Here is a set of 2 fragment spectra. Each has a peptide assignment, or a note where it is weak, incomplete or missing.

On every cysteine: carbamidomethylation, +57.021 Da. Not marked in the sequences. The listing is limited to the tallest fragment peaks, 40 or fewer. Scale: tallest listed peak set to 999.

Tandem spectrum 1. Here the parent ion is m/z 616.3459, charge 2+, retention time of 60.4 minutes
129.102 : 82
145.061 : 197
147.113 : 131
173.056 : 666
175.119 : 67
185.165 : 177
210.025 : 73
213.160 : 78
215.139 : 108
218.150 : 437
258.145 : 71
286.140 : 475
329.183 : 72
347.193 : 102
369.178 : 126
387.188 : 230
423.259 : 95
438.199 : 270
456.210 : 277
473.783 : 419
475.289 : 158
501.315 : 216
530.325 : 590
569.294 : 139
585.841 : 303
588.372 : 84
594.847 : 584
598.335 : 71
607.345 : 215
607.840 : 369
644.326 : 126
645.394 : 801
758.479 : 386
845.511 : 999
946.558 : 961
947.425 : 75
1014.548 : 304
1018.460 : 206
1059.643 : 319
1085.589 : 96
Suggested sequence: [+43.0058]-ELTSLGLKEAK 90%
Chemical formula: C53H94N14O19
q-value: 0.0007
Protein's organism: Dehalococcoides mccartyi
Measured neutral mass: 1230.677 Da
Peak annotations:
- 129.10: y1-H2O
- 145.06: a1
- 147.11: y1
- 173.06: b1
- 215.14: int. LT
- 218.15: y2
- 258.15: a2
- 286.14: b2
- 329.18: y3-H2O
- 347.19: y3
- 369.18: b3-H2O
- 387.19: b3
- 423.26: y8++
- 456.21: b4-H2O
- 473.78: y9++
- 475.29: y4
- 530.33: y10++
- 569.29: b5-H2O
- 588.37: y5
- 607.35: p-H2O++
- 607.84: p-NH3++
- 644.33: b6
- 645.39: y6
- 758.48: y7
- 845.51: y8
- 946.56: y9
- 1014.55: b9
- 1059.64: y10
- 1085.59: b10

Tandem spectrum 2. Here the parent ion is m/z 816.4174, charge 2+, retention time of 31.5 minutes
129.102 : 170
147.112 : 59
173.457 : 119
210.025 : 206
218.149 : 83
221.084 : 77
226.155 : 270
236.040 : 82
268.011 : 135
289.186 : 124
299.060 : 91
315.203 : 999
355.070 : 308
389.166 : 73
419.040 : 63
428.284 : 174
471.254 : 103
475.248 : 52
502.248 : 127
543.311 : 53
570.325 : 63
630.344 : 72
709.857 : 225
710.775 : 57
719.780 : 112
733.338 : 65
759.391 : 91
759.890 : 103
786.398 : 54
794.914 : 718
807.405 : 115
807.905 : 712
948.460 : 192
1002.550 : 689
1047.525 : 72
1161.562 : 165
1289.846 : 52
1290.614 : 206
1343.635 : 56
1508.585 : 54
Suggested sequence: [+43.0058]-AVKENVSKEEADAAK 80%
Measured neutral mass: 1630.820 Da
Peak annotations:
- 129.10: y1-H2O
- 147.11: y1
- 218.15: y2
- 289.19: y3
- 315.20: int. VSK
- 471.25: b4
- 475.25: y5
- 709.86: y13++
- 733.34: y7
- 759.39: y14++
- 759.89: y14++ iso1
- 807.41: p-H2O++
- 807.91: p-NH3++
- 948.46: y9
- 1047.53: y10
- 1161.56: y11
- 1290.61: y12
- 1343.64: b12

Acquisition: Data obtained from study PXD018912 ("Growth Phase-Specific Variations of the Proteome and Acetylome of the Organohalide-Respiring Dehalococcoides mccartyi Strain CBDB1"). The sample was obtained from Dehalococcoides mccartyi CBDB1. Recorded for this sample: strain: CBDB1; material: cells; medium: carbonate-buffered synthetic medium with acetate, hydrogen and 1,2,3-trichlorobenzene. Digested with trypsin.